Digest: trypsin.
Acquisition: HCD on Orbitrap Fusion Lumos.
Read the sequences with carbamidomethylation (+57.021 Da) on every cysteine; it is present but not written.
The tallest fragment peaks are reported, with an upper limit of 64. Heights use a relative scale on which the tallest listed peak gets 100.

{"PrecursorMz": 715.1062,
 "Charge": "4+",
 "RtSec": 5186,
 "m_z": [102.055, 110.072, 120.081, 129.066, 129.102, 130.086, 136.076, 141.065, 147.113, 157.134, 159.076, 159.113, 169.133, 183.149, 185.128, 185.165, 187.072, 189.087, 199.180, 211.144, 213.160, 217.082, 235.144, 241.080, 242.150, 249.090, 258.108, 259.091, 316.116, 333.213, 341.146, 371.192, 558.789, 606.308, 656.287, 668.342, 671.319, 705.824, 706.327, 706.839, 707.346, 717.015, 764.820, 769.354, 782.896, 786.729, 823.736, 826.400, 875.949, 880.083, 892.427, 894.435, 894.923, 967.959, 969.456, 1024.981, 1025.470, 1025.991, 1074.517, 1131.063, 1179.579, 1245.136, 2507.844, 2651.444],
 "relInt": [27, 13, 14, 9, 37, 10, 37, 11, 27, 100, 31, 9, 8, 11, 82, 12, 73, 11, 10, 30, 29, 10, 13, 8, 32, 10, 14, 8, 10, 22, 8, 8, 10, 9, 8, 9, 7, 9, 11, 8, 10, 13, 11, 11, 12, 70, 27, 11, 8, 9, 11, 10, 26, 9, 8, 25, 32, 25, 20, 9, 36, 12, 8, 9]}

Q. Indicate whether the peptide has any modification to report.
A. Modifications to report: none.

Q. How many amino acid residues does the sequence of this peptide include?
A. It contains 26 residues.

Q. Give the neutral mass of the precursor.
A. Result 2856.396 Da; calc: (m/z − 1.00728) × 4.

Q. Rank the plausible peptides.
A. LAGEEPLVNFHLGLKEENCTTGDSVK
Chance of being right: 99%

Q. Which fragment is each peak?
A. imm E at 102.055 | imm H at 110.072 | imm F at 120.081 | int(AG) at 129.066 | y1-H2O at 129.102 | y1-NH3 at 130.086 | int(TG-H2O) at 141.065 | y1 at 147.113 | a2 at 157.134 | int(TG) at 159.076 | int(PL-CO) at 183.149 | b2 at 185.128 | int(LV-CO) at 185.165 | int(GE) at 187.072 | int(PL) at 211.144 | int(LV) at 213.160 | int(EE-H2O) at 241.080 | b3 at 242.150 | int(AGE) at 258.108 | int(EE) at 259.091 | int(GEE) at 316.116 | y3 at 333.213 | b4 at 371.192 | y6 at 606.308 | y7 at 707.346 | y14++ at 769.354 | y21+++ at 786.729 | y16++ at 894.435 | y17++ at 967.959 | y18++ at 1024.981 | y19++ at 1074.517 | y20++ at 1131.063 | y21++ at 1179.579